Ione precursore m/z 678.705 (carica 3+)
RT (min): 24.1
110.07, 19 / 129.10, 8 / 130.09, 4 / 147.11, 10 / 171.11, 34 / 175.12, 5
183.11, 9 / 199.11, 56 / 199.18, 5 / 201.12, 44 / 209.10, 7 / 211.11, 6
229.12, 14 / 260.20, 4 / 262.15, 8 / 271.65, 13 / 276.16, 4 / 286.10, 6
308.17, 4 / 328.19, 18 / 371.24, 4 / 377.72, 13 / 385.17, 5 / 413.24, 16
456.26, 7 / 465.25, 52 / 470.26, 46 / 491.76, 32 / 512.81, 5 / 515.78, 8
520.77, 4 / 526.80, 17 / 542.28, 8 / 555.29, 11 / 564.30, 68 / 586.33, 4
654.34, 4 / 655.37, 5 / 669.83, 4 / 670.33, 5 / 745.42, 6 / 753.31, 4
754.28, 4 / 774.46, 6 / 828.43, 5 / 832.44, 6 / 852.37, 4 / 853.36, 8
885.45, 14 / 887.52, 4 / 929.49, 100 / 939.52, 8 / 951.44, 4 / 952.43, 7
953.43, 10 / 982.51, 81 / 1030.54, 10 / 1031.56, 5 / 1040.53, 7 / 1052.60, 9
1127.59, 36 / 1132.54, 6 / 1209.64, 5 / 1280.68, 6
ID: HAVPHLVANLPGGGQSQPVR (0.99)
Calculated mass: 2033.0919 Da | Matched intensity: 36% | Cleavages seen: 13 of 19 | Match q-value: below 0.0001 | Order not fixed by the main ion series: H1-A2, P4-H5, G13-Q15, S16-Q17, P18-V19
Fragment assignments: 982.51 [y10] | 470.26 [b9++] | 491.76 [y10++] | 110.07 [imm(H)] | 328.19 [b6++] | 526.80 [b10++] | 413.24 [b8++] | 885.45 [y9] | 271.65 [b5++] | 377.72 [b7++] | 1052.60 [b10] | 542.28 [b5] | 939.52 [b9] | 209.10 [b2] | 832.44 [b17++] | 1280.68 [y13] | 655.37 [b6] | 828.43 [y8] | 175.12 [y1] | 1209.64 [y12] | 586.33 [y5] | 308.17 [b3] | 371.24 [y3]

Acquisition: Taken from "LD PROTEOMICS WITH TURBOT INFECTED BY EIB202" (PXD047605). The sample originates from Scophthalmus maximus. Experimental condition: material: liver lipid droplets; time: 48 hours post-injection; treatment: PBS injection (control). Cleaved with trypsin. Instrument = Q Exactive HF; fragmentation = HCD.